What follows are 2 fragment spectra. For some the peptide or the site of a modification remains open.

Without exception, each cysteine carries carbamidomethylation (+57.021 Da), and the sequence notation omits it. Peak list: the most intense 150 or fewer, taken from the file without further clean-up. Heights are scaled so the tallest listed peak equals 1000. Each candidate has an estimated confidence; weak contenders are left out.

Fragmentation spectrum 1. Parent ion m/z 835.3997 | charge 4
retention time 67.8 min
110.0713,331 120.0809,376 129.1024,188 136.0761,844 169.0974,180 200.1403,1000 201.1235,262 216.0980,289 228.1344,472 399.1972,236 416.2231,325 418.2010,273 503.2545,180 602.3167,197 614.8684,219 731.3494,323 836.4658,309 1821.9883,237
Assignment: NLADFMAQYPATNVEVAGHTDSIGPDAYNQK picked at isotope +1
Estimated probability: 0.55
Next best: none
Fragment matches:
a(2) 200.14
immonium Y 136.08
b(2) 228.13
immonium F 120.08
immonium H 110.07
internal-TN 216.10
y(7)^2 418.20
internal-SI 201.12
y(1)-H2O 129.10
y(9)^2 503.25
internal-PA 169.10

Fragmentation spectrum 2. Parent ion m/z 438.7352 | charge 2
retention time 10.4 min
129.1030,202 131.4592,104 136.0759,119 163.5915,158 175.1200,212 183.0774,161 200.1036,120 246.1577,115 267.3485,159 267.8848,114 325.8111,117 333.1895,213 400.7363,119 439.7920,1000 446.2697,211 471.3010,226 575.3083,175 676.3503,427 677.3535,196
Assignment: AQTELSAR picked at isotope +1
Estimated probability: 0.99
Next best: none
Chemical formula: C35H62N12O14
Fragment matches:
y(6) 676.35
y(3) 333.19
y(1) 175.12
y(4) 446.27
y(6) M+1 677.35
y(5) 575.31
b(2)-NH3 183.08
b(2) 200.10
y(2) 246.16

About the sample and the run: Identification of proteins interacting with PD-L1 in human RKO colorectal cancer cells, to find trafficking regulators of PD-L1. PD-L1 was immunoprecipitated from cell lysate, with IgG immunoprecipitation as a negative control, and the precipitates were analysed by gel-based LC-MS/MS. Peptides were produced with trypsin as the protease. Mass spectrometer: LTQ Orbitrap Elite. Fragmentation method: HCD.